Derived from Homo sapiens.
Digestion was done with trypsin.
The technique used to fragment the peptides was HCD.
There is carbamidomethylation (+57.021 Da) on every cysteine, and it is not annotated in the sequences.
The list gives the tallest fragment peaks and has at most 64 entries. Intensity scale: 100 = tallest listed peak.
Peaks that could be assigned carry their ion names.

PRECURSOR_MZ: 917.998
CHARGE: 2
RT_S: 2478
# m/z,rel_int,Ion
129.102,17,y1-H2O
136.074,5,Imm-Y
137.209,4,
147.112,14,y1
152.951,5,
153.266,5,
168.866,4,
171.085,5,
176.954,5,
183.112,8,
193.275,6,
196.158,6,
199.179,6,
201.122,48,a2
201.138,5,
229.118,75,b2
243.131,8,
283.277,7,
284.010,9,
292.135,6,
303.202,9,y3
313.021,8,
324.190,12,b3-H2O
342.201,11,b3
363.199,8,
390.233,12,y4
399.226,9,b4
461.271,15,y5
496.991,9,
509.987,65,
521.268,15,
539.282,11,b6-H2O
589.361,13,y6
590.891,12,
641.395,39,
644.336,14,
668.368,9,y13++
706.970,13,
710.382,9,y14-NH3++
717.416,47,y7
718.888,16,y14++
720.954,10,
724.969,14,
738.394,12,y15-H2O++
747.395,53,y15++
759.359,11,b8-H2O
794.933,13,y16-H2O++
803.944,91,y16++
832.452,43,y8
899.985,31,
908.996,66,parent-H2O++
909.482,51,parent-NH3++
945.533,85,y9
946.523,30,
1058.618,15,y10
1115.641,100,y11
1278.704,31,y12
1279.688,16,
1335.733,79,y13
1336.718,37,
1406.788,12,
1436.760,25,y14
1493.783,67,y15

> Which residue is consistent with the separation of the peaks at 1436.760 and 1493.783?
The gap equals 57.023 and corresponds to glycine (G), which has a residue mass of 57.021.

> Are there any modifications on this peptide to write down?
No reportable modification.

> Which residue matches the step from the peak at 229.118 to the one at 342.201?
The step is 113.083; leucine or isoleucine (L/I) has residue mass 113.084 and matches it.

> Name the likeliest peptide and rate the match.
EVIGTGYGILDQKASGVK (prob. 0.99)

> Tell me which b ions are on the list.
b2, b3 and b4.

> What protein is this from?
Protein canopy homolog 3 (CNPY3, Q9BT09), residues 71 to 88.

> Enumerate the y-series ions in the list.
y1, y3, y4, y5, y6, y7, y8, y9, y10, y11, y12, y13, y14, y15 and y16.

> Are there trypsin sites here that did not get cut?
It contains 1, located after K13.